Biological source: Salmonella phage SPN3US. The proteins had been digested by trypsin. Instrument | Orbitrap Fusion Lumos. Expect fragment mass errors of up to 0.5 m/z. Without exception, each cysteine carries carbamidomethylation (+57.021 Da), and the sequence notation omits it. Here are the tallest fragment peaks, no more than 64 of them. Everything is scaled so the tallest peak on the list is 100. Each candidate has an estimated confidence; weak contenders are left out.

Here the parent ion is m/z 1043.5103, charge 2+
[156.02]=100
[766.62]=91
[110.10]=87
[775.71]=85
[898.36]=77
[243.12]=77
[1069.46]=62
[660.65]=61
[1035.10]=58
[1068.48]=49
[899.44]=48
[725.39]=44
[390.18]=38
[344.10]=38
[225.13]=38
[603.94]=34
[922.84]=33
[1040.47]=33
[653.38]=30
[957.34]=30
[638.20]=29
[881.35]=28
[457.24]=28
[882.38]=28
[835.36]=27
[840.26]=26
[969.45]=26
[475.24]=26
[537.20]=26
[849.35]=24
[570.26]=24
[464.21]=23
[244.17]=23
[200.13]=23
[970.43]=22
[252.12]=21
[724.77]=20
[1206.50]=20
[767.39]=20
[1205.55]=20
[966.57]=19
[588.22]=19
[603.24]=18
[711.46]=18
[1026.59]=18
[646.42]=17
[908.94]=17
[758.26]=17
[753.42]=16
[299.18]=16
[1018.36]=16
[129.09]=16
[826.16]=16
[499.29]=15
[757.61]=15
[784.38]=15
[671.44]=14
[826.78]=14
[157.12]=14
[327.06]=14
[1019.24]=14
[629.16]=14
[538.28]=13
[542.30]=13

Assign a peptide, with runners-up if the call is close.
RLTQAVNDAVHNETFFSH
Match confidence: very strong

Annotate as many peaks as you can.
156.02 y1
243.12 y2
390.18 y3
537.20 y4
638.20 y5
1018.36 y8
908.94 y16++
499.29 b4
570.26 b5
898.36 b8
969.45 b9
1068.48 b10
1205.55 b11
252.12 b2-H2O
129.09 a1
542.30 a5
881.35 y7 or b8-NH3
110.10 immonium H
899.44 b8 isotope

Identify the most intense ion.
Peak m/z 156.02 -> y1: the last residue (H), charge 1+.

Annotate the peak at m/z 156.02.
The signal at m/z 156.02 corresponds to y1, namely the last residue (H), charge 1+.

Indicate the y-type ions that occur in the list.
y1, y2, y3, y4, y5, y8 and y16.

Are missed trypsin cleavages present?
Number missed: 1, directly after R1.